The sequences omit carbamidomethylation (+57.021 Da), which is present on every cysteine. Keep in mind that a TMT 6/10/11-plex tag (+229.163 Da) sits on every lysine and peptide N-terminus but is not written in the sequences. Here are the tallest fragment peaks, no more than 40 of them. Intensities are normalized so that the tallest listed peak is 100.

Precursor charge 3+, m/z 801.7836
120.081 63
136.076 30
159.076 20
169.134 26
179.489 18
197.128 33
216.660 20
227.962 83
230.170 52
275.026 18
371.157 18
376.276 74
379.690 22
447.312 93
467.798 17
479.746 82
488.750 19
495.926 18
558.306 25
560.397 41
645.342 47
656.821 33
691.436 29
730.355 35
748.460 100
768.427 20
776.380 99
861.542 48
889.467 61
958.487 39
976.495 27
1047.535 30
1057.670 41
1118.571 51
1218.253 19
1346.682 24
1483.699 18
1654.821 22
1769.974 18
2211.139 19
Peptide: EAQSMISAAIDPVIGMLAK (99%)
Modifications: only the fixed ones
Molecular formula: C100[13C]8H185N23[15N]2O31S2
Precursor error: -1.2 ppm
Intensity explained: 62%
Backbone bonds with an ion: 14 of 18
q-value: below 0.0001
Source protein: Splicing factor SRp54 (Srp54, O61646)
Position in protein: 263-281
Protein's organism: Drosophila melanogaster
Order not fixed by the main ion series: E1-Q3, I10-D11, P12-V13
Peaks accounted for:
- 159.076: int SA
- 169.134: int PV-28
- 197.128: int PV
- 230.170: whole tag
- 376.276: y1
- 447.312: y2
- 558.306: b3
- 560.397: y3
- 645.342: b4
- 691.436: y4
- 748.460: y5
- 776.380: b5
- 861.542: y6
- 889.467: b6
- 958.487: b7-18
- 976.495: b7
- 1047.535: b8
- 1057.670: y8
- 1118.571: b9
- 1346.682: b11

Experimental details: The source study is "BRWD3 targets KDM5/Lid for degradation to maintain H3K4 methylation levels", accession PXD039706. Species: Drosophila melanogaster. The study asks how the Cul4-DDB1 substrate receptor BRWD3 controls H3K4 methylation in Drosophila. Anti-HA immunoprecipitates from embryos expressing BRWD3-HA and from Oregon-R control embryos (three biological replicates each) were TMT-labelled, pooled and analysed together to find BRWD3 interactors. Conditions of this sample: material: embryos; time: 18-24 h after egg laying; extract: anti-HA immunoprecipitation; mixed conditions: BRWD3-HA IP and Oregon-R control IP, 3 replicates each. Proteins were digested with trypsin. Which instrument and fragmentation? Orbitrap Fusion and HCD.